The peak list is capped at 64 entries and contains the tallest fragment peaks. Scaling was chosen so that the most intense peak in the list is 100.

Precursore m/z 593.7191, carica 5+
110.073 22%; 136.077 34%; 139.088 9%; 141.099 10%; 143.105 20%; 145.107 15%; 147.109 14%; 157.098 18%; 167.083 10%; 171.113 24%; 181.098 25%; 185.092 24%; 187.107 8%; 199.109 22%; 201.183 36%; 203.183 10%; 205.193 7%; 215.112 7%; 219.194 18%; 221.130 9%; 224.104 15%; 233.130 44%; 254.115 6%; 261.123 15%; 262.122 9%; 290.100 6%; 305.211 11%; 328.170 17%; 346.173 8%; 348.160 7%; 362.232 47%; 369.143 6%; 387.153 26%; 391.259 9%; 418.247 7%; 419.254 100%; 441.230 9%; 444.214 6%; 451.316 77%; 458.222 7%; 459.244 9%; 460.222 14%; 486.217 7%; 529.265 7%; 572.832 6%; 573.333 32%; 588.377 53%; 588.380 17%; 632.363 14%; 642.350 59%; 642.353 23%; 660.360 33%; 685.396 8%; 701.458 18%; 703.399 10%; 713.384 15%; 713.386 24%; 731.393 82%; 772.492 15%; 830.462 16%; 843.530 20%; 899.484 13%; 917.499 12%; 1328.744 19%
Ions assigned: 451.316 y1; 588.377 y2; 701.458 y3; 772.492 y4; 843.530 y5; 572.832 y8²⁺; 1328.744 y10; 362.232 b1; 419.254 b2; 573.333 b4; 660.360 b5; 731.393 b6; 830.462 b7; 917.499 b8; 642.350 b5-H2O; 713.386 b6-H2O; 899.484 b8-H2O; 391.259 a2; 632.363 a5; 703.399 a6; 167.083 internal SP-H2O; 171.113 internal AV; 185.092 internal SP; 187.107 internal VS; 233.130 internal PY-CO; 261.123 internal PY; 290.100 internal SSD; 346.173 internal PTF; 387.153 internal PSSD; 486.217 internal PSSDV; 110.073 immonium H; 136.077 immonium Y; 305.211 tag ion
Assignment: [iTRAQ8plex]-GGPGSAVSPYPTFNPSSDVAALHK[iTRAQ8plex] [0.99]
Modified residues: an iTRAQ 8-plex tag on the N-terminus and an iTRAQ 8-plex tag on K24
Formula: C119[13C]14H206N34[15N]2O40
Species: Homo sapiens
Precursor neutral mass: 2963.559 Da
Residues whose order the peaks leave open: P3-G4, P9-N14, P15-S16, S17-V19

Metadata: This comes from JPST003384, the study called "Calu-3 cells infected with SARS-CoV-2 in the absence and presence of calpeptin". Taxon: Homo sapiens. Recorded for this sample: strain: Calu-3; material: cells. Digestion enzyme: trypsin. Data acquired on TripleTOF 5600.